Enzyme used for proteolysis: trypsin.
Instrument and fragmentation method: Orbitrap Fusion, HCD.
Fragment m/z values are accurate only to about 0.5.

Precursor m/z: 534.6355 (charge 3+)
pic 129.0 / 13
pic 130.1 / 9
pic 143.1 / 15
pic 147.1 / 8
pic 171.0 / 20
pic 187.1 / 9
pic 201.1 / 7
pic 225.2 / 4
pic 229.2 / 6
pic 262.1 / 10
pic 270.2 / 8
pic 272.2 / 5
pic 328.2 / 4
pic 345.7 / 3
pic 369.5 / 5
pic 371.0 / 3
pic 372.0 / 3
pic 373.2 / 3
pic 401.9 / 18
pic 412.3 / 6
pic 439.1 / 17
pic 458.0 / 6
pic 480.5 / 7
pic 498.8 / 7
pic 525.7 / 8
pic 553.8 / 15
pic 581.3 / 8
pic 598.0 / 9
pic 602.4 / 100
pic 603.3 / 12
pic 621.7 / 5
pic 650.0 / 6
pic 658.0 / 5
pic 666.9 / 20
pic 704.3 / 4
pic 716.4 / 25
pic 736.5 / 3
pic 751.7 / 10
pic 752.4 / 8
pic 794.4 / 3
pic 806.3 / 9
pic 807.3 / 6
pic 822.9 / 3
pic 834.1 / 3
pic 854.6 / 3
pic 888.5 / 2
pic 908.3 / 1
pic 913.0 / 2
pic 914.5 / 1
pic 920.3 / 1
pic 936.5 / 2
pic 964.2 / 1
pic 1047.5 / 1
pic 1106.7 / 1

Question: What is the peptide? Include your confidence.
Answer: VAVEPPWPLNRAPR (very strong)

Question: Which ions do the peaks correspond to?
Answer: 272.2 y2, 412.3 y7²⁺, 553.8 y9²⁺, 602.4 y10²⁺, 401.9 y10³⁺, 666.9 y11²⁺, 716.4 y12²⁺, 751.7 y13²⁺, 171.0 b2, 270.2 b3, 143.1 a2, 439.1 b8²⁺ or y11-H2O³⁺

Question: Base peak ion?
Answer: Peak at m/z 602.4, assigned y10²⁺: the last 10 residues (PPWPLNRAPR), charge 2+.

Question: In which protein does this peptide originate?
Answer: Alpha-tubulin N-acetyltransferase 1 (Atat1, Q8K341), residues 245 to 258.

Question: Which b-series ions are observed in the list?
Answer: b2 and b3.

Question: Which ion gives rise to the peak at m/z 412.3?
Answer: m/z 412.3, ion y7²⁺, the last 7 residues (PLNRAPR), charge 2+.